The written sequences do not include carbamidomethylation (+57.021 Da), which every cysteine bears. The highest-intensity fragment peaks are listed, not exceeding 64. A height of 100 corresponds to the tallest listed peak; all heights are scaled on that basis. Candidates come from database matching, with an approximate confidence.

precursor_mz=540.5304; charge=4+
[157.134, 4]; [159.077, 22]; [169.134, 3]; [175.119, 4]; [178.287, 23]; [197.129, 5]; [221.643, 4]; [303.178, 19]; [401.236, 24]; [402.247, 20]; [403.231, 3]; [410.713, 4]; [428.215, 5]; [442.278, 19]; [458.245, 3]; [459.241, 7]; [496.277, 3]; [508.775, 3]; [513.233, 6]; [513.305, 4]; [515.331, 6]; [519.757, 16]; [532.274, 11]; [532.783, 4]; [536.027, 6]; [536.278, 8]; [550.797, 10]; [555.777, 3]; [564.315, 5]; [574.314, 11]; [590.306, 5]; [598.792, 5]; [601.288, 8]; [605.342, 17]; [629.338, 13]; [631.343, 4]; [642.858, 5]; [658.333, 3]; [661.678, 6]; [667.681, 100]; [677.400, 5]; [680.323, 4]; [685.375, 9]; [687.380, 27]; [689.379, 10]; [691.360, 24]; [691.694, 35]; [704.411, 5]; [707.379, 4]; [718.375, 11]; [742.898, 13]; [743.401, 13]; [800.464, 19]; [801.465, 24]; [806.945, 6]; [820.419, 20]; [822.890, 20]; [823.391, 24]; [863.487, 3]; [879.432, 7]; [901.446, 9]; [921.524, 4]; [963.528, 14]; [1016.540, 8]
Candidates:
1) SAN[Deamidated]CLKAEAIHYIGDLVQR (prob. 98%)
Chemical formula: C93H151N27O30S | Mass error: +3.9 ppm | Bond coverage: 16 of 18 | Protein: DNA-directed RNA polymerase subunit alpha (rpoA, P0A7Z6) | Protein's organism: Escherichia coli | Precursor neutral mass: 2158.092 Da | Order taken from the database: A9-I10, G14-D15
Ion assignments:
  175.119 y1
  303.178 y2
  402.247 y3
  515.331 y4
  687.380 y6
  800.464 y7
  963.528 y8
  550.797 y9^2
  642.858 y11^2
  707.379 y12^2
  742.898 y13^2
  806.945 y14^2
  863.487 y15^2
  629.338 y16^3
  667.681 y17^3
  691.360 y18^3
  159.077 b2
  598.792 b11^2
  680.323 b12^2
  822.890 b15^2
  879.432 b16^2
  536.027 precursor-H2O^4
  536.278 precursor-NH3^4
  691.694 y18^3+i
  743.401 y13^2+i
  823.391 b15^2+i

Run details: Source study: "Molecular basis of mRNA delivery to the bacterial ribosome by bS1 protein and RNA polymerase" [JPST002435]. The sample material stems from Escherichia coli. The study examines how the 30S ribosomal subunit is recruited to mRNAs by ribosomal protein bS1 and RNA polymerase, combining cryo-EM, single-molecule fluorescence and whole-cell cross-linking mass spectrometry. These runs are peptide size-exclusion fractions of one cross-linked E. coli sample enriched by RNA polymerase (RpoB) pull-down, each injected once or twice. Sample details: fraction: peptide SEC fraction 9. Enzyme used for proteolysis: trypsin. Mass spectrometer: Orbitrap Fusion Lumos. Fragmentation method: HCD.